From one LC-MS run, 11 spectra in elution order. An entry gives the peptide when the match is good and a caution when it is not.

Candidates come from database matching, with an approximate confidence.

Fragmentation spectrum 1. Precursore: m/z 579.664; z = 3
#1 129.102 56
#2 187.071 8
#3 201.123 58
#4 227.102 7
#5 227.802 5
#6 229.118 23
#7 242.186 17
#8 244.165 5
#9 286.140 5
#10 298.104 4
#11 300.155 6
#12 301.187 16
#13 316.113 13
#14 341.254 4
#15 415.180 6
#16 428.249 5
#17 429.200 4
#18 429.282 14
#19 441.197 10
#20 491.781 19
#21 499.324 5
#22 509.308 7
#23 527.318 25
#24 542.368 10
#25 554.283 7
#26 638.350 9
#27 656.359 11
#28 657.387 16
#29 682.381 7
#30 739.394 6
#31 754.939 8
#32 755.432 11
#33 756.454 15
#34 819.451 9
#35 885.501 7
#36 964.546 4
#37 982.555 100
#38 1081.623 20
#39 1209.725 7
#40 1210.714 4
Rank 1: VEGEIKVPEVDIKGPK (prob. 0.99)
Cleavages seen: 14 of 15; Measured neutral mass: 1735.970 Da; Residues whose order the peaks leave open: P15-K16
Fragment assignments:
982.56 y9
201.12 a2
129.10 y1-H2O
229.12 b2
1081.62 y10
491.78 y9 2+
242.19 int(IK)
657.39 y6
301.19 y3
756.45 y7
429.28 y4
316.11 int(EGE)
656.36 b6
755.43 b7
542.37 y5
441.20 int(PEVD)
819.45 y15 2+
638.35 b6-H2O
187.07 int(EG)
754.94 y14 2+
885.50 y8
227.10 int(PE)
554.28 int(PEVDI)
1209.73 y11
300.16 int(GEI)
415.18 b4
428.25 int(GEIK)
244.17 y2
286.14 b3
429.20 int(EGEI)
341.25 int(IKV)
298.10 int(EGE-H2O)
964.55 y9-H2O

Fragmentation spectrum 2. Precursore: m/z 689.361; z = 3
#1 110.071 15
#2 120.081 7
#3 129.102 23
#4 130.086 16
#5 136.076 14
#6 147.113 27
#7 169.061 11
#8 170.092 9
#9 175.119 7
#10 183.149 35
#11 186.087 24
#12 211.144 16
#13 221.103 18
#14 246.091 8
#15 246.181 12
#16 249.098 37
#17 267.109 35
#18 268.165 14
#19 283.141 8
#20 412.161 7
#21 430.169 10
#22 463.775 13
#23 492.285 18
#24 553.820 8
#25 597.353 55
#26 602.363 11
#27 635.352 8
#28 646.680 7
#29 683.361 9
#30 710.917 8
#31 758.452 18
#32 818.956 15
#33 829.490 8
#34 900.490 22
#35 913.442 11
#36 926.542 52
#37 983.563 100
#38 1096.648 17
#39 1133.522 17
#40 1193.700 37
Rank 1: EHYTDLKDRPFFTGLVK (prob. 0.90)
Cleavages seen: 5 of 16; Measured neutral mass: 2065.061 Da; Residues whose order the peaks leave open: E1-H2, T4-D5, L6-L15
Fragment assignments:
249.10 b2-H2O
267.11 b2
147.11 y1
129.10 y1-H2O
900.49 y15 2+
130.09 y1-NH3
818.96 y14 2+
110.07 imm(H)
136.08 imm(Y)
246.18 y2
430.17 b3
683.36 precursor-H2O 3+
710.92 y12 2+
412.16 b3-H2O
120.08 imm(F)
Looks chimeric with: GQPLGPAGVQVSLR (2+, m/z 689.89): y1 175.12, b2 186.09, b3 283.14, y5 602.36, y7 758.45, y8 829.49, y9 926.54, y10 983.56, y11 1096.65, y12 1193.70

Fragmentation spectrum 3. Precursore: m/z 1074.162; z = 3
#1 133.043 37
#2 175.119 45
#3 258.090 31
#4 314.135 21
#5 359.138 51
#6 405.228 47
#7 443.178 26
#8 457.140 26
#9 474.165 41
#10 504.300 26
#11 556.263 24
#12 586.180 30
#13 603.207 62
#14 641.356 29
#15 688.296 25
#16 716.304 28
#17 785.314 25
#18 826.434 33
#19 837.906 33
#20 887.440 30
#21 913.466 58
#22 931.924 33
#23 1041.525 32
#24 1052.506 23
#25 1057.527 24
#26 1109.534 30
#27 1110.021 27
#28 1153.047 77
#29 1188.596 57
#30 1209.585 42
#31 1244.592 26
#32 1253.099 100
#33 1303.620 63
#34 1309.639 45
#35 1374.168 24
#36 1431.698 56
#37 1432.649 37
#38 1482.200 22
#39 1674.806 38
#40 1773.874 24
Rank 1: C(+57.02)PTDELSLSNC(+57.02)AVVNEKDFQSGQHVMVR (prob. 0.99)
Cleavages seen: 21 of 27; Measured neutral mass: 3219.464 Da; Residues whose order the peaks leave open: C1-P2, C11-V13, N15-E16, G22-Q23, M26-V27
Fragment assignments:
1253.10 y22 2+
1153.05 y20 2+
1303.62 y11
603.21 b5
913.47 y8
1188.60 y10
1431.70 y12
359.14 b3
405.23 y3
175.12 y1
1309.64 y23 2+
1209.59 y21 2+
474.17 b4
1674.81 y14
133.04 a1
837.91 y14 2+
826.43 y7
1041.53 y9
258.09 b2
887.44 y15 2+
1109.53 y19 2+
641.36 y5
443.18 int(PTDE)
504.30 y4
1244.59 y22-NH3 2+
785.31 b7-H2O
1374.17 y24 2+
1773.87 y15
556.26 int(PTDEL)
1052.51 y18 2+
1482.20 y26 2+
314.14 int(PTD)

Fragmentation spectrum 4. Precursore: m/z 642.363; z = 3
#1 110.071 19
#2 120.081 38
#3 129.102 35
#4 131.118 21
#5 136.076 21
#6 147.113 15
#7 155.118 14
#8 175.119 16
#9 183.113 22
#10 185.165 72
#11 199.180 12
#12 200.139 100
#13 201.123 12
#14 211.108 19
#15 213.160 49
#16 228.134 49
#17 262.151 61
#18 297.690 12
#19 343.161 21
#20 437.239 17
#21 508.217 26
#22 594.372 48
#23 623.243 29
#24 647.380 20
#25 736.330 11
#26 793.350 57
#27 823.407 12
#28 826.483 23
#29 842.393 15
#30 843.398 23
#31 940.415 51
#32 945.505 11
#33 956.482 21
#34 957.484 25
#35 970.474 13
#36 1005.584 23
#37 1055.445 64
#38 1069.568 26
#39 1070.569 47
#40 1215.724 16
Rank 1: LC(+57.02)PPELPIPGSGLPPPRK (prob. 0.90)
Cleavages seen: 5 of 17; Measured neutral mass: 1924.067 Da; Residues whose order the peaks leave open: L1-C2, P3-L6, P7-I8, P9-L13, P14-R17
Fragment assignments:
594.37 y5
129.10 y1-H2O
1005.58 y10
826.48 y16 2+
1215.72 y12
147.11 y1
297.69 y5 2+
Looks chimeric with: NLDFGIDMDSR (2+, m/z 641.79): y1 175.12, b2 228.13, y2 262.15, b3 343.16, y4 508.22, y5 623.24, y6 736.33, y7 793.35, y8 940.42, y9 1055.45

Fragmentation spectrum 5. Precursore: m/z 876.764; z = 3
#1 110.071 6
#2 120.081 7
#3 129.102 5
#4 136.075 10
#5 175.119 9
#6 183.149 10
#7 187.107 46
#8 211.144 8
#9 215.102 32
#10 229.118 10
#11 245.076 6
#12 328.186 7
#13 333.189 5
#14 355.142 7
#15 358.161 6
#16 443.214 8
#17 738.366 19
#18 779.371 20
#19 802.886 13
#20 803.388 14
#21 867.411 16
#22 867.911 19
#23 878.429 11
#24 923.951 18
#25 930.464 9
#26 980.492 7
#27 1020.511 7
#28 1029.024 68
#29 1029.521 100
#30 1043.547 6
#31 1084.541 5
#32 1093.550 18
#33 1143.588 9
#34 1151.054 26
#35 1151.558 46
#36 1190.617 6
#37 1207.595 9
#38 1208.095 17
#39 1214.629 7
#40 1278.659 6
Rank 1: DVIDEPIIEEPSRLQDSVMEASR (prob. 0.99)
Cleavages seen: 12 of 22; Measured neutral mass: 2627.270 Da; Residues whose order the peaks leave open: D1-V2, P11-D16, S17-E20, A21-S22
Fragment assignments:
1029.52 y18 2+ iso1
1029.02 y18 2+
1151.56 y20 2+ iso1
187.11 a2
215.10 b2
1151.05 y20 2+
779.37 y7
867.91 y15 2+ iso1
738.37 y13 2+
923.95 y16 2+
1093.55 y19 2+
1208.10 y21 2+ iso1
867.41 y15 2+
803.39 y14 2+ iso1
802.89 y14 2+
229.12 int(ID)
183.15 int(PI-CO)
175.12 y1
1207.60 y21 2+
211.14 int(PI)
443.21 b4
1020.51 y18-NH3 2+
980.49 y17 2+
328.19 b3
358.16 int(IDE)
245.08 int(DE)
333.19 y3
1084.54 y19-H2O 2+

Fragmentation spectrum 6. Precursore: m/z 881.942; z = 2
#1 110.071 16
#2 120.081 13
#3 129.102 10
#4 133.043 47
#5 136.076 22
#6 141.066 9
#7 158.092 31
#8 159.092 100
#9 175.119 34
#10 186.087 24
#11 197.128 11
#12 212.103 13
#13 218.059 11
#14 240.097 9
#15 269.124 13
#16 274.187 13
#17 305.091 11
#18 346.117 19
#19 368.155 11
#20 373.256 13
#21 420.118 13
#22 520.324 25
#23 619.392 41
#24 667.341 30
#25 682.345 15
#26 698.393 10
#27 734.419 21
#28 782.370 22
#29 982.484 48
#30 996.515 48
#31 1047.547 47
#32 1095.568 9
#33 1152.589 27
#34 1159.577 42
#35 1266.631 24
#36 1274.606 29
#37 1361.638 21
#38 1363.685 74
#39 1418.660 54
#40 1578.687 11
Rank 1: SGTGQWVPVLQDFSNK (prob. 0.60)
Measured neutral mass: 1761.869 Da
Fragment assignments:
159.09 imm(W)
1047.55 y9
120.08 imm(F)
129.10 y1-H2O
Looks chimeric with: NAC(+57.02)GSDYDFDVFVVR (2+, m/z 882.38): y1 175.12, b2 186.09, y2 274.19, b3 346.12, y3 373.26, y4 520.32, y5 619.39, y6 734.42, y8 996.52, y9 1159.58, y10 1274.61, y11 1361.64, y12 1418.66, y13 1578.69

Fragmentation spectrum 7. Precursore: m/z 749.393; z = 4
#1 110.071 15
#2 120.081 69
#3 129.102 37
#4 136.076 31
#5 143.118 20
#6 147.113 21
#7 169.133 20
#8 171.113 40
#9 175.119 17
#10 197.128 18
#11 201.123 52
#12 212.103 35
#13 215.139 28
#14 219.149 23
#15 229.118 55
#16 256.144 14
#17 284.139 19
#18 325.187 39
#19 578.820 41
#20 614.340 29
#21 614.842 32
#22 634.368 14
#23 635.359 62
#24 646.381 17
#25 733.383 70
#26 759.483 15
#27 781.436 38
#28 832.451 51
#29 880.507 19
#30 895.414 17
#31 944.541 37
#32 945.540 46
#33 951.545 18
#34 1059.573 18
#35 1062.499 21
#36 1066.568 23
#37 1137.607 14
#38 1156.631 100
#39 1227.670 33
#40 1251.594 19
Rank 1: FKGIISILDEEC(+57.02)LRPGEATDLTFLEK (prob. 0.60)
Measured neutral mass: 2993.543 Da
Fragment assignments:
120.08 imm(F)
129.10 y1-H2O
1227.67 b11-H2O
614.84 b11-H2O 2+ iso1
614.34 b11-H2O 2+
147.11 y1
646.38 b6
759.48 b7

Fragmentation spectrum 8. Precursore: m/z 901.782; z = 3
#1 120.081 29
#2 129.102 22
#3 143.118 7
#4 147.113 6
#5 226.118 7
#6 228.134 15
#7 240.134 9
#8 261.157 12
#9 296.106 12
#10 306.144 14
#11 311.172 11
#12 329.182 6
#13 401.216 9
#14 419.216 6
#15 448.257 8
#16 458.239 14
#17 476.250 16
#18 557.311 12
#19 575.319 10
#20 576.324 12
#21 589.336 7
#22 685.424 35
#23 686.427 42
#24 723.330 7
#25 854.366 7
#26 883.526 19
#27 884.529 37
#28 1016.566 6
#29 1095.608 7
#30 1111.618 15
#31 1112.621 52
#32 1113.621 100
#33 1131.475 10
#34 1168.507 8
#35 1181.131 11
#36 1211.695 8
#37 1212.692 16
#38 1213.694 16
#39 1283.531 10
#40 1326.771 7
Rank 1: C(+57.02)YPDRVDYVDKVLETTVEIFNK (prob. 0.60)
Measured neutral mass: 2702.324 Da
Fragment assignments:
120.08 imm(F)
129.10 y1-H2O
296.11 a2
261.16 y2
1283.53 b10
1168.51 b9
147.11 y1

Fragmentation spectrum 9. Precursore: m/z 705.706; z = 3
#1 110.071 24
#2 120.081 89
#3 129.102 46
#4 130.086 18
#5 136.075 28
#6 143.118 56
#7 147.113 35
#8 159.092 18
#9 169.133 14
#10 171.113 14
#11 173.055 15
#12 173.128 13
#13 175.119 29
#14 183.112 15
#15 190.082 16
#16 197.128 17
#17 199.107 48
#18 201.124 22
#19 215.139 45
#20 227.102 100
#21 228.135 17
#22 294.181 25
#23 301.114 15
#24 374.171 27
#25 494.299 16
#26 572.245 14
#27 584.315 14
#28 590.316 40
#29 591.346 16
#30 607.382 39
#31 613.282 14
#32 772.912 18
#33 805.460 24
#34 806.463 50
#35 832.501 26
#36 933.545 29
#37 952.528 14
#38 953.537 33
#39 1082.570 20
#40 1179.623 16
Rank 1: DGQPVTAEDLGVTGALTVLMK (prob. 0.90)
Cleavages seen: 6 of 20; Measured neutral mass: 2114.096 Da; Residues whose order the peaks leave open: D1-G2, P4-V12, G14-L16, T17-M20
Fragment assignments:
129.10 y1-H2O
147.11 y1
933.55 y9
832.50 y8
130.09 y1-NH3
591.35 y5
301.11 b3
173.06 b2

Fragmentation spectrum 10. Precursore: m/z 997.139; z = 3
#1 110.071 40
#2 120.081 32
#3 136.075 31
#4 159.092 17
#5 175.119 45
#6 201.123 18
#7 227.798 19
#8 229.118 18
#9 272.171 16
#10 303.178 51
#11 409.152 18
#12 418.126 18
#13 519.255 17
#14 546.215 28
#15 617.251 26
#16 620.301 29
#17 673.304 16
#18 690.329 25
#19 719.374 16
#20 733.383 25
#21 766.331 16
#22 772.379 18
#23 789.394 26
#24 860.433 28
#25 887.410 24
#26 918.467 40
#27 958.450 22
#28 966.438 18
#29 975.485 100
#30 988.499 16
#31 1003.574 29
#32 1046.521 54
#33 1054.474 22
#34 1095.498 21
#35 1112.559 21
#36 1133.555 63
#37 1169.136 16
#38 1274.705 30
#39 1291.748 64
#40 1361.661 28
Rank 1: HTEIDNQWAILDVLDTAGQEEFSAMR (prob. 0.55) or GGAGGGTHC(+57.02)SSPQGPRAAPGRPGSGGSGGGGRAR as its M+1 isotope (prob. 0.10)
Measured neutral mass: 2988.395 Da
Fragment assignments, taking the likeliest candidate:
175.12 y1
110.07 imm(H)
120.08 imm(F)
1054.47 y9
1095.50 b9
159.09 imm(W)

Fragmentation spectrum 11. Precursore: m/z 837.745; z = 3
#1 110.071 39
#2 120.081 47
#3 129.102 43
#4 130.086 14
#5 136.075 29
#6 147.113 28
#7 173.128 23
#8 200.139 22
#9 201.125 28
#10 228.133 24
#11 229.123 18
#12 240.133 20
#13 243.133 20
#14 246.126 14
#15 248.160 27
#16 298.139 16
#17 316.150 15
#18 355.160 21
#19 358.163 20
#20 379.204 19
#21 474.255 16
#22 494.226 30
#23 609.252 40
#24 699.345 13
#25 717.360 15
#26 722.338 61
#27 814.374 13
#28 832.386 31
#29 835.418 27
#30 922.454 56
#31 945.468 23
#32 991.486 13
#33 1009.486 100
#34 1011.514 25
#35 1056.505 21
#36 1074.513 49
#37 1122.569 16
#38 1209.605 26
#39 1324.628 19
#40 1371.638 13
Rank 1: EKVC(+57.02)SIDLEIDSLSSLLDDMTK (prob. 0.99)
Cleavages seen: 16 of 21; Measured neutral mass: 2510.213 Da; Residues whose order the peaks leave open: E1-I6
Fragment assignments:
1009.49 y9
722.34 y6
922.45 y8
1074.51 b9
129.10 y1-H2O
609.25 y5
832.39 b7
494.23 y4
147.11 y1
201.13 int(SI)
835.42 y7
248.16 y2
1209.61 y11
173.13 int(SI-CO)
945.47 b8
1056.51 b9-H2O
240.13 b2-H2O
243.13 int(LE)
358.16 int(DLE)
1324.63 y12
379.20 y3
1122.57 y10
298.14 int(SID-H2O)
717.36 b6
316.15 int(SID)
130.09 y1-NH3
1371.64 b12-H2O
814.37 b7-H2O
699.35 b6-H2O

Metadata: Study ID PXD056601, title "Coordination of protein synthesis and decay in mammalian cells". Sampled organism(s): Mus musculus. The digest was prepared with trypsin. Instrument: Orbitrap Exploris 480 (fragmentation by HCD).